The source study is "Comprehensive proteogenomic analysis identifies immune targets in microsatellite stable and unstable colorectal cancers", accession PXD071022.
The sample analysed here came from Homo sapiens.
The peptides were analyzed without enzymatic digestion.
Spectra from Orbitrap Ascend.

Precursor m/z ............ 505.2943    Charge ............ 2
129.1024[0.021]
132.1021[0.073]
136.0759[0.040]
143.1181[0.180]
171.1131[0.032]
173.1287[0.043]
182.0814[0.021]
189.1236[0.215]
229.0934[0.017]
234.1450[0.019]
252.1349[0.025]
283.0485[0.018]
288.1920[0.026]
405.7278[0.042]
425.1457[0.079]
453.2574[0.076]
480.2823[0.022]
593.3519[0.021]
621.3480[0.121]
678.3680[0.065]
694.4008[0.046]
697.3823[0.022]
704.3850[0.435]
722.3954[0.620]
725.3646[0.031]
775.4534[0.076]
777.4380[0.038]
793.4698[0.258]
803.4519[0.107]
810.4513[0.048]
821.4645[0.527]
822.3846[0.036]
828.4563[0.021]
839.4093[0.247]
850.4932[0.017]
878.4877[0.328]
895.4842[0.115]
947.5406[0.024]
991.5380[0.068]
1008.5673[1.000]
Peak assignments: 132.1021 [y1 +L], 189.1236 [y2 +G], 288.1920 [y3 +V], 453.2574 [b4], 621.3480 [b6 +PA], 722.3954 [b7 +T], 821.4645 [b8 +V], 878.4877 [b9 +G], 171.1131 [y2-H2O], 704.3850 [b7-H2O], 803.4519 [b8-H2O], 593.3519 [a6], 694.4008 [a7], 793.4698 [a8], 850.4932 [a9]
Sequence: RPQAPATVGL, 99%
Modified residues: none | Elemental formula: C44H76N14O13 | Error: +2.4 ppm | Explained intensity: 56% | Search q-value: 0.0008 | Protein match: Elongin-B (ELOB, Q15370) | Species: Homo sapiens | Neutral mass: 1008.574 Da